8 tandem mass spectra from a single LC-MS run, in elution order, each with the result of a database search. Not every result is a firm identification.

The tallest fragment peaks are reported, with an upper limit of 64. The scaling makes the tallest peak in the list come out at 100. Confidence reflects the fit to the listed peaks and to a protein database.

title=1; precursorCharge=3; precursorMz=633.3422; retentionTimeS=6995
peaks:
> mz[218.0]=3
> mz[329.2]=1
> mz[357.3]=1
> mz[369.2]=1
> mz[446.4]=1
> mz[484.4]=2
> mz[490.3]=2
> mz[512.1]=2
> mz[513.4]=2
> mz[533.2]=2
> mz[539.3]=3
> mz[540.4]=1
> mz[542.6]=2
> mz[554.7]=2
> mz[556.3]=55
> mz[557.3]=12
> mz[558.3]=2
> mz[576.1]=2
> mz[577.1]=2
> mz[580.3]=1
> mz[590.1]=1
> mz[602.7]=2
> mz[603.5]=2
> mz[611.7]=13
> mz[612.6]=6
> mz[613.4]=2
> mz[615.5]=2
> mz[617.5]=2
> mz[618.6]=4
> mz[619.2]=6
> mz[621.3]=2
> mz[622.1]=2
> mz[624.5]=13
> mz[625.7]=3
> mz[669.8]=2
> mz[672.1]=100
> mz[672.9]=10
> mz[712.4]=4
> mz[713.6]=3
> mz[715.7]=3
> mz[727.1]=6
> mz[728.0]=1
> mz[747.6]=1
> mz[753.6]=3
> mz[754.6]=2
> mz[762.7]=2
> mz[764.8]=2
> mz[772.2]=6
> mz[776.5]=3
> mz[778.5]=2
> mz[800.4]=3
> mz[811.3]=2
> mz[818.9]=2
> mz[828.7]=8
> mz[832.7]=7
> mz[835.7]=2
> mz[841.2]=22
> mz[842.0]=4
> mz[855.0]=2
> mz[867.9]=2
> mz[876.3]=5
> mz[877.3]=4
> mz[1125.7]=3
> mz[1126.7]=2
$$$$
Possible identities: {"[Carbamyl]-GRIADLREVVDANVEAK": "probable, 85%", "none of these": "unlikely, 15%"}
Precursor error: +1.6 ppm
Bond coverage: 5 of 16
Source protein: Glutamine--fructose-6-phosphate aminotransferase [isomerizing] (glmS, P0CI73)
Protein's organism: Bacillus subtilis
Measured neutral mass: 1897.005 Da
Fragment annotation:
- y2, 218.0
- y11^2, 615.5
- y12^2, 672.1
- b5, 556.3
- b13^2, 727.1
- b14^2, 776.5
- b15^2, 841.2
- b5-NH3, 539.3
- b5-NH3+i, 540.4
- b5+i, 557.3

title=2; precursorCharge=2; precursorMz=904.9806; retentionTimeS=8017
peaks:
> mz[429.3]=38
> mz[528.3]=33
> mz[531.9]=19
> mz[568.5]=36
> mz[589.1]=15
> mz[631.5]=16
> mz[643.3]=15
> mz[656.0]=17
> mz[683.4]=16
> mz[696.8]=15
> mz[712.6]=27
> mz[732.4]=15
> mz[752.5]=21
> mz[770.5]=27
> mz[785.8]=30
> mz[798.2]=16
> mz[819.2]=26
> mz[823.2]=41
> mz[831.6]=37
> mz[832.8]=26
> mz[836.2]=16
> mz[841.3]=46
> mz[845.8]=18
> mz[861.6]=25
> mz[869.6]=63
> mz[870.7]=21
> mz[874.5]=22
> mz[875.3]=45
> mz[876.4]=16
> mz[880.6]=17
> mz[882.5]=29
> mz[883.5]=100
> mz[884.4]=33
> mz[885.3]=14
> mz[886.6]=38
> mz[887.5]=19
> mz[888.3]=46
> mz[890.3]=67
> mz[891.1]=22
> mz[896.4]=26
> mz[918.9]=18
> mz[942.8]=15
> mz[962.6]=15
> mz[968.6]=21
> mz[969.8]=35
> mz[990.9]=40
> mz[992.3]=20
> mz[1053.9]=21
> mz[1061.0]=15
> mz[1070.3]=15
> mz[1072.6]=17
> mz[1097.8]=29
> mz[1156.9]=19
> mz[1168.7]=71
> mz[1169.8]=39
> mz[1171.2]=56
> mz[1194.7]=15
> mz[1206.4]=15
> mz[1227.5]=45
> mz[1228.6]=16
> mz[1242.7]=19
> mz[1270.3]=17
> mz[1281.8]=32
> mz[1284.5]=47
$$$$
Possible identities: {"[Carbamyl]-ALSGGVIAEVVSDGNHLK": "probable, 85%", "none of these": "unlikely, 15%"}
Precursor error: +2.1 ppm
Bond coverage: 9 of 17
Source protein: Putative NADP-dependent oxidoreductase YfmJ (yfmJ, O34812)
Protein's organism: Bacillus subtilis
Measured neutral mass: 1807.947 Da
Fragment annotation:
- y5, 568.5
- y6, 683.4
- y7, 770.5
- y8, 869.6
- y9, 968.6
- y10, 1097.8
- y11, 1168.7
- y12, 1281.8
- b5, 429.3
- b6, 528.3
- b8, 712.6
- y7-H2O, 752.5
- y8+i, 870.7
- y11+i, 1169.8

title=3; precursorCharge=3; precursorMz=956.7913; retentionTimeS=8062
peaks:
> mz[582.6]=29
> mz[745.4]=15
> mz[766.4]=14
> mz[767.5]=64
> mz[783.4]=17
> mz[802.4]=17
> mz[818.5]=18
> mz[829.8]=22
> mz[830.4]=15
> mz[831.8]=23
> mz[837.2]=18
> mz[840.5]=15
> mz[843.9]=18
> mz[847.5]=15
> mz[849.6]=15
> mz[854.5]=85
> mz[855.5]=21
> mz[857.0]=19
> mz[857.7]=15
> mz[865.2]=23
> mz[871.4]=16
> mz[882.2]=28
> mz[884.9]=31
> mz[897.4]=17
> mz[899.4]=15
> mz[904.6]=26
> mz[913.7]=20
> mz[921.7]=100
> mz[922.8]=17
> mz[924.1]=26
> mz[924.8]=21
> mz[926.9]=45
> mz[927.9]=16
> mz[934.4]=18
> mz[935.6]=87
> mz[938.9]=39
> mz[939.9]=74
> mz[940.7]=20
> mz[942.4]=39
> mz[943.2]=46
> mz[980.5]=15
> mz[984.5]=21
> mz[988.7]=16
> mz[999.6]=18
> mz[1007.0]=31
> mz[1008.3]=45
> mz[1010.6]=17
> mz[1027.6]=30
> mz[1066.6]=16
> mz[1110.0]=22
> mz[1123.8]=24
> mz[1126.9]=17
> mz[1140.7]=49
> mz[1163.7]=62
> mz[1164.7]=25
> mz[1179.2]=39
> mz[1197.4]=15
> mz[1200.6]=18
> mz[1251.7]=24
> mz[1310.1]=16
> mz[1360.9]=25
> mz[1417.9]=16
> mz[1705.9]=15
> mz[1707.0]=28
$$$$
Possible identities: {"EAAEGDLK[Carbamyl]GILGYSEEPLVSGDYNGNK": "unlikely, 20%", "[Carbamyl]-EAAEGDLKGILGYSEEPLVSGDYNGNK": "unlikely, 15%", "none of these": "likely, 65%"}
The doubt is over which residue is modified.
Measured neutral mass: 2867.352 Da
Fragment annotation under the best match:
- y7, 767.5
- y8, 854.5
- y10, 1066.6
- y11, 1163.7
- y11^2, 582.6
- y16^2, 865.2
- y17^2, 921.7
- y19^2, 1007.0
- y21^3, 766.4
- b10, 1027.6
- b11, 1140.7
- b13, 1360.9
- b16, 1705.9
- b19^2, 1008.3
- y22-H2O^2, 1197.4
- b8-NH3, 840.5
- b10-NH3, 1010.6
- y8+i, 855.5
- y11+i, 1164.7

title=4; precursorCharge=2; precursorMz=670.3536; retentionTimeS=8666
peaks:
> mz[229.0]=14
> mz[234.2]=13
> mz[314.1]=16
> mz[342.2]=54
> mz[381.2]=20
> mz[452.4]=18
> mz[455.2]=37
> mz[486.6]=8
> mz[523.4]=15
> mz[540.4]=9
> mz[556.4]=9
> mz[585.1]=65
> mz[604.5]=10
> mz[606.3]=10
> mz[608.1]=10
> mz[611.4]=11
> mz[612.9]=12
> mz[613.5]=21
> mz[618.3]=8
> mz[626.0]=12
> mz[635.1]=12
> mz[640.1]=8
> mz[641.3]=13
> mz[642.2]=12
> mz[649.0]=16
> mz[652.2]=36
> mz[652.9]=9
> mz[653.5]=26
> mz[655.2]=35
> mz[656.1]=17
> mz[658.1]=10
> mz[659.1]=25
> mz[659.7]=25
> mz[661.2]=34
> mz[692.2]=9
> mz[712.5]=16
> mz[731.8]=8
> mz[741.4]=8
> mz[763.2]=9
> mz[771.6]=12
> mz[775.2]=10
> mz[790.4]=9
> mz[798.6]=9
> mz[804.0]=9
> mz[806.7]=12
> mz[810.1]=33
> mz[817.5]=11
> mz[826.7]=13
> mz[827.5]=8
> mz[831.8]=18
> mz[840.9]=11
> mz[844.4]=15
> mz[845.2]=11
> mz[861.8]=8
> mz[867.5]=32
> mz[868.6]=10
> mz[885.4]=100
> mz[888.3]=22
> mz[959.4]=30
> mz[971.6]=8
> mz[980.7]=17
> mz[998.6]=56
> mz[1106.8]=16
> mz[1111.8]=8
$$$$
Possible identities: {"[Carbamyl]-ANLINTFAAFSK": "probable, 90%"}
Precursor error: -0.4 ppm
Bond coverage: 8 of 11
Source protein: Putative NAD(P)H nitroreductase YfhC (yfhC, O31571)
Protein's organism: Bacillus subtilis
Measured neutral mass: 1338.693 Da
Fragment annotation:
- y2, 234.2
- y3, 381.2
- y4, 452.4
- y5, 523.4
- y8, 885.4
- y9, 998.6
- y10, 1111.8
- y10^2, 556.4
- y11^2, 613.5
- b2, 229.0
- b3, 342.2
- b4, 455.2
- b7, 817.5
- b8, 888.3
- b9, 959.4
- b10, 1106.8
- a3, 314.1
- precursor-H2O^2, 661.2

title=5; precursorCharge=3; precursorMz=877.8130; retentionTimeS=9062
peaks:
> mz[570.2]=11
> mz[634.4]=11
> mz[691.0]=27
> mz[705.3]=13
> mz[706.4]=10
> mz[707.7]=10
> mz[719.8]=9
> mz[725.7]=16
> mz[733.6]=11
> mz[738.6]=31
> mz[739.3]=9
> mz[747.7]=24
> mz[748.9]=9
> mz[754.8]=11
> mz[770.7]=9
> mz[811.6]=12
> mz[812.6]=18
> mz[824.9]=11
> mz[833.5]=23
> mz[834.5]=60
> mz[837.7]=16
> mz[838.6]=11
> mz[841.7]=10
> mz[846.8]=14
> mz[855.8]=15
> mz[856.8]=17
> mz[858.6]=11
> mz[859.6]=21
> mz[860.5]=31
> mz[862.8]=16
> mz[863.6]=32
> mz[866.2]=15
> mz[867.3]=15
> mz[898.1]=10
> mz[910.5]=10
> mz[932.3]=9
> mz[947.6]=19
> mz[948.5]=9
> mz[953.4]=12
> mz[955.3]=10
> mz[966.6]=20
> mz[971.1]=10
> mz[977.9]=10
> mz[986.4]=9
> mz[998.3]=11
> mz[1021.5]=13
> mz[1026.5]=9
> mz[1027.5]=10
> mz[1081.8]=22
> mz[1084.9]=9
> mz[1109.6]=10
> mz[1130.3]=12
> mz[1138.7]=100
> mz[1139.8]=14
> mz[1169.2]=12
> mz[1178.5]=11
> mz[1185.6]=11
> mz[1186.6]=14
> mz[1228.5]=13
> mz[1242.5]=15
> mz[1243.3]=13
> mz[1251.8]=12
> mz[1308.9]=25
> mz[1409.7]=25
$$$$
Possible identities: {"[Carbamyl]-KREIPIISELTGLGDEVTFTEIK": "likely, 70%", "K[Carbamyl]REIPIISELTGLGDEVTFTEIK": "unlikely, 10%", "none of these": "unlikely, 20%"}
The doubt is over which residue is modified.
Measured neutral mass: 2630.417 Da
Fragment annotation under the best match:
- y6, 738.6
- y7, 837.7
- y8, 966.6
- y9, 1081.8
- y10, 1138.7
- y11, 1251.8
- y12, 1308.9
- b9, 1109.6
- b12^2, 691.0
- b13^2, 747.7
- b15^2, 833.5
- b16^2, 898.1
- b18^2, 998.3
- y10+i, 1139.8

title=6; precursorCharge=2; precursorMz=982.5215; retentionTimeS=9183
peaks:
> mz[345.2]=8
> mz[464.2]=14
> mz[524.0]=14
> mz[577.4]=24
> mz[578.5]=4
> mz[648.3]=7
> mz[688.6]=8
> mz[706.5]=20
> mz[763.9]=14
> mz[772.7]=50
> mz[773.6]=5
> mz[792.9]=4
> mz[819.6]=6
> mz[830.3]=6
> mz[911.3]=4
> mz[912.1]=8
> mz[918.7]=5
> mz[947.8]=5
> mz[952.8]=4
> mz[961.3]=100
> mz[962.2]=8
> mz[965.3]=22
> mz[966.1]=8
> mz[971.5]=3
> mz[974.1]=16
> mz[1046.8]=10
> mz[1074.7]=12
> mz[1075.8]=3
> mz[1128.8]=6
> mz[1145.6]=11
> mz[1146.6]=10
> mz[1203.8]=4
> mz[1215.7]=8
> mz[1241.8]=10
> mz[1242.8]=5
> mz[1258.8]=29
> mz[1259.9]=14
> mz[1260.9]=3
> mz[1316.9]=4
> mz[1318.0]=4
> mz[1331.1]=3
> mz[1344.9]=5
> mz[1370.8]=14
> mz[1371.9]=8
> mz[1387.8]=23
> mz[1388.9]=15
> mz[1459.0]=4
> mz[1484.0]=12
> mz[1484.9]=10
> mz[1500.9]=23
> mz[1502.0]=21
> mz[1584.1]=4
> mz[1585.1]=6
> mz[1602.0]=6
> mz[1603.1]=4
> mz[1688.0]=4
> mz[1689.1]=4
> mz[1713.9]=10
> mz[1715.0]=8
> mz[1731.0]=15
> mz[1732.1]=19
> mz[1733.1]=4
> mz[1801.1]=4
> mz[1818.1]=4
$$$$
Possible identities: {"[Carbamyl]-VYDQVLERVIEITESK": "probable, 90%"}
Precursor error: +1.1 ppm
Bond coverage: 13 of 15
Source protein: 1-pyrroline-5-carboxylate dehydrogenase 2 (putC, P94391)
Protein's organism: Bacillus subtilis
Measured neutral mass: 1963.028 Da
Fragment annotation:
- y4, 464.2
- y5, 577.4
- y6, 706.5
- y7, 819.6
- y8, 918.7
- y9, 1074.7
- y10, 1203.8
- y11, 1316.9
- y13^2, 772.7
- y14^2, 830.3
- b5, 648.3
- b8, 1046.8
- b8^2, 524.0
- b9, 1145.6
- b10, 1258.8
- b11, 1387.8
- b12, 1500.9
- b13, 1602.0
- b14, 1731.0
- b15, 1818.1
- y3-H2O, 345.2
- b9-NH3, 1128.8
- b10-NH3, 1241.8
- b11-NH3, 1370.8
- b14-NH3, 1713.9
- b15-NH3, 1801.1
- y5+i, 578.5
- y9+i, 1075.8
- b9+i, 1146.6
- b10-NH3+i, 1242.8
- b10+i, 1259.9
- y11+i, 1318.0
- b11-NH3+i, 1371.9
- b11+i, 1388.9
- b12+i, 1502.0
- b13+i, 1603.1
- b14-NH3+i, 1715.0
- b14+i, 1732.1

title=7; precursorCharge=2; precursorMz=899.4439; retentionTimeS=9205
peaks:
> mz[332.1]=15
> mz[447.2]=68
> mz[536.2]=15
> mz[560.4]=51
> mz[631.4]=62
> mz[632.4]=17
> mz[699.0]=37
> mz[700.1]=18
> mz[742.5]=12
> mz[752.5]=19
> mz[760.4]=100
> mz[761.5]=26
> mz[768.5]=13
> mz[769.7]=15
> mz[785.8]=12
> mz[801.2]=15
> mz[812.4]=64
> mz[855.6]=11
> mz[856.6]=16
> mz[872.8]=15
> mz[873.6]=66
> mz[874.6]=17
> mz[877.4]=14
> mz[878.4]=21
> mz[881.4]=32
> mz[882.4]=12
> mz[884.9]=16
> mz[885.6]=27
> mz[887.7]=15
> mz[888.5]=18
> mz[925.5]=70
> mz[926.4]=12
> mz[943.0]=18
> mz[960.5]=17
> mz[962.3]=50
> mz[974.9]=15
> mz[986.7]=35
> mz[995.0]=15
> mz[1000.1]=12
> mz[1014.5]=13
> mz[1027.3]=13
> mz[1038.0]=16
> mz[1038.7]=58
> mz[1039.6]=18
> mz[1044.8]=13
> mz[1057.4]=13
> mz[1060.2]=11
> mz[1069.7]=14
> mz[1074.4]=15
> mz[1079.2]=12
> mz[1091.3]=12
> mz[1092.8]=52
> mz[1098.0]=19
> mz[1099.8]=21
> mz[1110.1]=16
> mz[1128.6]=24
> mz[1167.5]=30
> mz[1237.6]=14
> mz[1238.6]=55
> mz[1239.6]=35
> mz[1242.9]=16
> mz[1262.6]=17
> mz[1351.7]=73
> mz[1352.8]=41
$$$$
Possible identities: {"[Carbamyl]-MMTEYLLLEAIDQGK": "probable, 90%"}
Precursor error: +2.4 ppm
Bond coverage: 9 of 14
Source protein: D-alanyl-D-alanine carboxypeptidase DacA (dacA, P08750)
Protein's organism: Bacillus subtilis
Measured neutral mass: 1796.873 Da
Fragment annotation:
- y3, 332.1
- y4, 447.2
- y5, 560.4
- y6, 631.4
- y7, 760.4
- y8, 873.6
- y9, 986.7
- y10, 1099.8
- y11, 1262.6
- b4, 536.2
- b6, 812.4
- b7, 925.5
- b8, 1038.7
- b9, 1167.5
- b10, 1238.6
- b11, 1351.7
- y6+i, 632.4
- y7+i, 761.5
- y8+i, 874.6
- b7+i, 926.4
- b8+i, 1039.6
- b10+i, 1239.6
- b11+i, 1352.8

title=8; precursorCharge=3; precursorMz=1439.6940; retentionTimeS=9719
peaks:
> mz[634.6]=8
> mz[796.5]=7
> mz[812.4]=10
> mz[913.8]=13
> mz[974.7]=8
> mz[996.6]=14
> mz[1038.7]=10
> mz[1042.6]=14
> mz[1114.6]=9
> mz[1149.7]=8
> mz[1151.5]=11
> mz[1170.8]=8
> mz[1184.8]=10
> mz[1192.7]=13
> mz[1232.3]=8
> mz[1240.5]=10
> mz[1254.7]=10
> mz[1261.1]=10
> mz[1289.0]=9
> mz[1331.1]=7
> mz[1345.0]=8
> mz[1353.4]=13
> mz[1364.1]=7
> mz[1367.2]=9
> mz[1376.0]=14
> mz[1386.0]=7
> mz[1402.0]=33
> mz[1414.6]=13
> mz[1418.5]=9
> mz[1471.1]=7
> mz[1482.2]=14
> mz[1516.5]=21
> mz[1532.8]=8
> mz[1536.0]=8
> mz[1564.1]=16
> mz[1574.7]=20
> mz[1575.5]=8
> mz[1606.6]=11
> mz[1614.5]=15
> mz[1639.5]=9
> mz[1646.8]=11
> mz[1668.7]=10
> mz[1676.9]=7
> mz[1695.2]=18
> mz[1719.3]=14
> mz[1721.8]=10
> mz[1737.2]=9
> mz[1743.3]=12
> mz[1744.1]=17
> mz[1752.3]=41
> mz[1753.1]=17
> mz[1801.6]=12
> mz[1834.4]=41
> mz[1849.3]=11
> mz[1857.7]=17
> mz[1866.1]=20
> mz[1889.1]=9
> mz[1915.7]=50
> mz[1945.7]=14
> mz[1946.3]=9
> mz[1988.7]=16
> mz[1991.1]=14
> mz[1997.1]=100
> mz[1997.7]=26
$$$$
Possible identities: {"NPIYYYDIQIATSLTEFLRKIEEN[Deamidated]DQYYLDLLDDE": "unlikely, 35%", "NPIYYYDIQIATSLTEFLRKIEENDQ[Deamidated]YYLDLLDDE": "unlikely, 15%", "none of these": "possible, 50%"}
The doubt is over which residue is modified.
Measured neutral mass: 4316.060 Da
Fragment annotation under the best match:
- y24^2, 1482.2
- y26^2, 1574.7
- y28^2, 1695.2
- y29^2, 1752.3
- y30^2, 1834.4
- y31^2, 1915.7
- y32^2, 1997.1
- b8, 1042.6
- b9, 1170.8
- b25^2, 1516.5
- b30^2, 1857.7
- b5-NH3, 634.6
- b6-H2O, 796.5

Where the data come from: The analysed material came from Bacillus subtilis subsp. subtilis str. 168. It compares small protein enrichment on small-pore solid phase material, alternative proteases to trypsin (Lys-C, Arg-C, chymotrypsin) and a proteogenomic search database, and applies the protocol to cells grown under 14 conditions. Sample details: strain: 168 trp+; material: cells; extract: Lys-C digest; method: LTQ Orbitrap Elite, CID. For digestion, trypsin was used. The fragmentation method was CID. MS2 resolution: low (0.5 m/z tolerance).